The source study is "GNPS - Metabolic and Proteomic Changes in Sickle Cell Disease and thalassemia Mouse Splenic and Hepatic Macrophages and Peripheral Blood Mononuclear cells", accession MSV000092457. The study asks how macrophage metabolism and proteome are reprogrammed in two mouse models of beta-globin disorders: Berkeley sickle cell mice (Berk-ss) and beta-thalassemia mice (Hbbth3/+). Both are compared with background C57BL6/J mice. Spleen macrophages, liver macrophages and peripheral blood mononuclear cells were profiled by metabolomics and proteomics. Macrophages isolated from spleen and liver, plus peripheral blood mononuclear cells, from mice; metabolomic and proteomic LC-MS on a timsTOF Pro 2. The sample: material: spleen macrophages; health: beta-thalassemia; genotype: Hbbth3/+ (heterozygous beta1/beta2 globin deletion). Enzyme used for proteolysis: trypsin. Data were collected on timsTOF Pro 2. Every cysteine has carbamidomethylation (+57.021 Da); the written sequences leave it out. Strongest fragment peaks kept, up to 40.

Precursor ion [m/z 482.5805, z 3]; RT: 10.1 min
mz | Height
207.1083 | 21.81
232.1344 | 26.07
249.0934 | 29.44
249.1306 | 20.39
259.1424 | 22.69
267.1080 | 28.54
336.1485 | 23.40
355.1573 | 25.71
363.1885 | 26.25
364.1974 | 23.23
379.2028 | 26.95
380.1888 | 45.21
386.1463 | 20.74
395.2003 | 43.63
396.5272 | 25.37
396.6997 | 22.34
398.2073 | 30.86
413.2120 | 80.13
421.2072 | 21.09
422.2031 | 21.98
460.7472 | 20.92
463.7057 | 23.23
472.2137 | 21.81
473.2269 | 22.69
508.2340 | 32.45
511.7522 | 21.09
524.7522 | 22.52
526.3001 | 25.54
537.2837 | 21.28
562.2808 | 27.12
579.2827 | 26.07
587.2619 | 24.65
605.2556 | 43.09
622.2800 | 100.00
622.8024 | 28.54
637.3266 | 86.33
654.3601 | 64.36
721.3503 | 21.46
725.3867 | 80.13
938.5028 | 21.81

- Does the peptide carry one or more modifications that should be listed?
  No reportable modification.

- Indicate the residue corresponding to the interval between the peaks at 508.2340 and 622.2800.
  The interval measures 114.0460 and matches asparagine (N), residue mass 114.0429.

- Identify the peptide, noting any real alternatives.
  SYKENVAQLHEK
Confidence in the match: 99%
Other contenders: none found

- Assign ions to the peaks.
  y3++: 207.1083
int(HE): 267.1080
b3: 379.2028
int(LHE): 380.1888
y3-H2O: 395.2003
b7++: 396.6997
y3: 413.2120
int(YKE): 421.2072
y8-H2O++: 460.7472
b4: 508.2340
y4: 526.3001
b5-NH3: 605.2556
b5: 622.2800
y5-NH3: 637.3266
y5: 654.3601
b6: 721.3503
y6: 725.3867
y8: 938.5028

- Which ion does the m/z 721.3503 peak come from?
  m/z 721.3503 is labelled b6, which refers to the first 6 residues (SYKENV), charge 1+.

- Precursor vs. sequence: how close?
  The error is -7.9 ppm relative to the theoretical m/z of 482.5843.

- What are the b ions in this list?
  b3, b4, b5, b6 and b7.

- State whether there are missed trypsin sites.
  1 (after K3).